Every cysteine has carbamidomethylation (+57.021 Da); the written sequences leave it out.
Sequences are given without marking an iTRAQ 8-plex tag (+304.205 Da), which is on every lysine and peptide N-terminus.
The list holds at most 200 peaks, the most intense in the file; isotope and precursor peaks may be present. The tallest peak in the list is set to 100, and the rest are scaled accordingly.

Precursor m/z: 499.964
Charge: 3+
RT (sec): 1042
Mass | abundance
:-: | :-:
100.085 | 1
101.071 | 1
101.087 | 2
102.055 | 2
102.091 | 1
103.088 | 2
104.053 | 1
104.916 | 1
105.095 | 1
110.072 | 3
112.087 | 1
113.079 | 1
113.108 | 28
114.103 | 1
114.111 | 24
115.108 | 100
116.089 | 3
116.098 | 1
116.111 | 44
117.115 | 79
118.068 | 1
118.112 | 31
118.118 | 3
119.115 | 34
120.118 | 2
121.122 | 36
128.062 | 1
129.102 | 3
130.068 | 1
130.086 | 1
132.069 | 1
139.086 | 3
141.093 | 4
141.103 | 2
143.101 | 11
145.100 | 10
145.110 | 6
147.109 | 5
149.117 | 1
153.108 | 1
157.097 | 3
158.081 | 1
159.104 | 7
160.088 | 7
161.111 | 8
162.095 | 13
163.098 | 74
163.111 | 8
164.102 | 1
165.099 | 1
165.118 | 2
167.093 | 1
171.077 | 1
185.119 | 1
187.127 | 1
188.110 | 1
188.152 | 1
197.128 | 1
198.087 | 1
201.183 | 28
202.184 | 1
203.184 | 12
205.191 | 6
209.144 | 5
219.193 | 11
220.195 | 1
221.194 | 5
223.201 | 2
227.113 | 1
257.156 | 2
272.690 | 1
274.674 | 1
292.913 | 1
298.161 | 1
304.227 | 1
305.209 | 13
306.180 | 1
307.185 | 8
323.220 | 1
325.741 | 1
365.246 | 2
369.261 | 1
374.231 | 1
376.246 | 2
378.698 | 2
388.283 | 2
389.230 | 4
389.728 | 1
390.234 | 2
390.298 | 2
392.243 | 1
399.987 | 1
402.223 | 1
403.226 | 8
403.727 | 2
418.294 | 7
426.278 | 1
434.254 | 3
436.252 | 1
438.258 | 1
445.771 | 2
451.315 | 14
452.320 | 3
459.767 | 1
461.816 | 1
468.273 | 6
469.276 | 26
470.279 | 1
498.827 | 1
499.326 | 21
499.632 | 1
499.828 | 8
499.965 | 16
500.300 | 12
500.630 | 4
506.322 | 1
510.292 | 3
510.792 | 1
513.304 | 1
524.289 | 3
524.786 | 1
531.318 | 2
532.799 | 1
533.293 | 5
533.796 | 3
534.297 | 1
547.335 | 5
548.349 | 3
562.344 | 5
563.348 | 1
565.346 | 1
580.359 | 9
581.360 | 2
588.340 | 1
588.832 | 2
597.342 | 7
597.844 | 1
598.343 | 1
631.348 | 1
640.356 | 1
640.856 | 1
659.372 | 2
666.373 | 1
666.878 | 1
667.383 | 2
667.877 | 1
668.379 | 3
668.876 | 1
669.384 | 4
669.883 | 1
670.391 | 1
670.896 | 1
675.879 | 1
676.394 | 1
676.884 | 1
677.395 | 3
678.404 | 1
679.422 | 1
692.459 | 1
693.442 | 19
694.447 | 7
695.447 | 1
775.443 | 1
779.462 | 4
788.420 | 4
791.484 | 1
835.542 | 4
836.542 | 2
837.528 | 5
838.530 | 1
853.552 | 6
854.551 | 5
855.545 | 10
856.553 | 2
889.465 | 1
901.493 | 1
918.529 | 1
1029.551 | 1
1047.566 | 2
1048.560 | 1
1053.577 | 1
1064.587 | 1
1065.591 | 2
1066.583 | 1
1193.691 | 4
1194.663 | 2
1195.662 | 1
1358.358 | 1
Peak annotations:
101.071	imm Q
102.055	imm E
112.087	imm R-NH3
113.108	tag reporter
114.103	tag reporter
114.111	tag reporter
115.108	tag reporter
116.111	tag reporter
117.115	tag reporter
118.112	tag reporter
118.118	tag reporter
119.115	tag reporter
120.118	tag reporter
121.122	tag reporter
274.674	b2++
305.209	intact tag
392.243	b1
403.226	b4++
403.727	b4++ isotope
451.315	y1
452.320	y1 isotope
459.767	b5++
499.965	p+++
500.300	p+++ isotope
500.630	p+++ 2nd isotope
524.289	b6++
524.786	b6++ isotope
531.318	b2-NH3
548.349	b2
562.344	y2-H2O
563.348	y2-H2O isotope
580.359	y2
581.360	y2 isotope
659.372	b3-NH3
676.394	b3
693.442	y3
694.447	y3 isotope
695.447	y3 2nd isotope
788.420	b4-NH3
901.493	b5-NH3
918.529	b5
1029.551	b6-H2O
1047.566	b6
What it could be:
1. SRQELEK [very strong]
Molecular formula: C50[13C]14H112N18[15N]2O20 | Theoretical neutral mass: 1496.8772 Da | Neutral mass: 1496.870 Da | Stretches of unproven order: none

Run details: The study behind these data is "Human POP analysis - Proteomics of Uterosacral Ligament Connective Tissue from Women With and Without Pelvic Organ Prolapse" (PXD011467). The sample material stems from Homo sapiens. Digest: trypsin. The instrument used was Q Exactive.